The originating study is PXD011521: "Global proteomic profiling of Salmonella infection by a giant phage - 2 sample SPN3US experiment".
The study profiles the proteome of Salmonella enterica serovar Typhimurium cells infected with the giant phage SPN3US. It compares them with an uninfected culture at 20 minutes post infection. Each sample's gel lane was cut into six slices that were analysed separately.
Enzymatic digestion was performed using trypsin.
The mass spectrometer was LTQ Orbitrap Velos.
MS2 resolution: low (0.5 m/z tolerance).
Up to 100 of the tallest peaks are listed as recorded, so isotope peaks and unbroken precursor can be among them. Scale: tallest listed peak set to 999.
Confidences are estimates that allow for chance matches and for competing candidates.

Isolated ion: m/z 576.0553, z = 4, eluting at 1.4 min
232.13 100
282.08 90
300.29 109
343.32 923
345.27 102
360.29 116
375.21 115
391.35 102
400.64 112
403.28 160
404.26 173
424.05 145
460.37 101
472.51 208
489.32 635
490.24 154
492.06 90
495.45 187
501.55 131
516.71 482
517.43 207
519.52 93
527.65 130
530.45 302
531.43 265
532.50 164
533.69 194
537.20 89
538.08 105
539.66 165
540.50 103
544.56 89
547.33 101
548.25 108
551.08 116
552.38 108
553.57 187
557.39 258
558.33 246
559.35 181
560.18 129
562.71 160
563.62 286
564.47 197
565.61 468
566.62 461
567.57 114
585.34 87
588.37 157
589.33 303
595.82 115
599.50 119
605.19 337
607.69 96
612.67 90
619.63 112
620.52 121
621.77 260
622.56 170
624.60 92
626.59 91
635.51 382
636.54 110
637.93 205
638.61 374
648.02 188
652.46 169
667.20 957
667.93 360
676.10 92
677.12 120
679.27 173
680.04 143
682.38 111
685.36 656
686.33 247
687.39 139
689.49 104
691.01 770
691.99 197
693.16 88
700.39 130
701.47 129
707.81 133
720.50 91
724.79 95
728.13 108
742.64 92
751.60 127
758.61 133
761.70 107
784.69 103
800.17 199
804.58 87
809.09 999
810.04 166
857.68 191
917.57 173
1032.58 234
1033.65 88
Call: VLLHLIDIDPIDGSDPVENAR
Assignment confidence: confident
Chemical formula: C101H165N27O34 | Calculated mass: 2300.2012 Da | Precursor mass error: -4.0 ppm | Explained intensity: 27% | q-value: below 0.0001 | Precursor neutral mass: 2300.192 Da | Stretches of unproven order: V1-I6, D12-S14, N19-R21
Peak labels:
y3: 360.29
y4: 489.32
y4 iso1: 490.24
b9++: 516.71
y10++: 530.45
b10++: 565.61
y5: 588.37
y12++: 635.51
y6: 685.36
y6 iso1: 686.33
b6: 689.49
b14++: 751.60
b7: 804.58
b15++: 809.09
b16++: 857.68
b8: 917.57
b9: 1032.58
b9 iso1: 1033.65